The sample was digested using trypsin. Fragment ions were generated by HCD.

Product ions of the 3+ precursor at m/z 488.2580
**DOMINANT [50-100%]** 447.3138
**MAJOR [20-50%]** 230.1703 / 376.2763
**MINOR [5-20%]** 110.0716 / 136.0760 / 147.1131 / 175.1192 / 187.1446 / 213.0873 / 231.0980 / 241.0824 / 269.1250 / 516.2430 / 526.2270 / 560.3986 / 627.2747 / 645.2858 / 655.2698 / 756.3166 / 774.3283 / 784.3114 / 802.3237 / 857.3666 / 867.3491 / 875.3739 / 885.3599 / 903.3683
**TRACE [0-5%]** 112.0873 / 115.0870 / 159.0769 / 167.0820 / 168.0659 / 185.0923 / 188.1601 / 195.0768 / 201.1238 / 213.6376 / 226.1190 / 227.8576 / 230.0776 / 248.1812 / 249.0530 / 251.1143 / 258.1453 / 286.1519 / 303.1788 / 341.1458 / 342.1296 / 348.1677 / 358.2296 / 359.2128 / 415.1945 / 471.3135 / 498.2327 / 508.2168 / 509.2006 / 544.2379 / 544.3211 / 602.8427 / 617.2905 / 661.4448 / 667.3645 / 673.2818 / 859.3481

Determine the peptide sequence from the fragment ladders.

Neutral mass 1461.752 Da (precursor m/z 488.2580, 3+).

y fragments, read from the C-terminus, starting with one water and one proton (19.018):
y1 376.2763: +357.2585 = K(+229.16)
y2 447.3138: +71.0375 = A
y3 560.3986: +113.0848 = L/I
y4 661.4448: +101.0462 = T
Last y ion to MH+: 801.31 = unidentified residues

From a start of one proton (1.007), the b ions read from the N-terminal end:
b? 544.2379: +543.2306 = unidentified residues
b? 673.2818: +129.0439 = E
b? 802.3237: +129.0419 = E
b? 903.3683: +101.0446 = T
Subtract the last b ion from the whole peptide (MH+, less water): 541.38 = unidentified residues

These singly charged ions give only part of the sequence: (543.2306 Da)EETLAK[TMT6plex]. Any L could be I.

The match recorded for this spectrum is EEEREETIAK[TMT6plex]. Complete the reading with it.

EEER weighs 543.229, for the gap of 543.2306.
Its calculated mass is 1461.751 Da, and the precursor gives 1461.752.

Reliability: 99%
Marked peaks: 447.3138 = y2+, 376.2763 = y1+, 230.1703 = cleaved tag, 802.3237 = b6+, 784.3114 = b6-H2O+, 885.3599 = b7-H2O+, 526.2270 = b4-H2O+, 655.2698 = b5-H2O+, 560.3986 = y3+, 241.0824 = b2-H2O+, 774.3283 = a6+, 875.3739 = a7+, 231.0980 = a2+, 903.3683 = b7+, 645.2858 = a5+, 516.2430 = a4+, 544.2379 = b4+, 415.1945 = EER internal, 112.0873 = R-NH3 immonium, 286.1519 = ER internal, 602.8427 = y8++, 673.2818 = b5+, 667.3645 = y9++, 661.4448 = y4+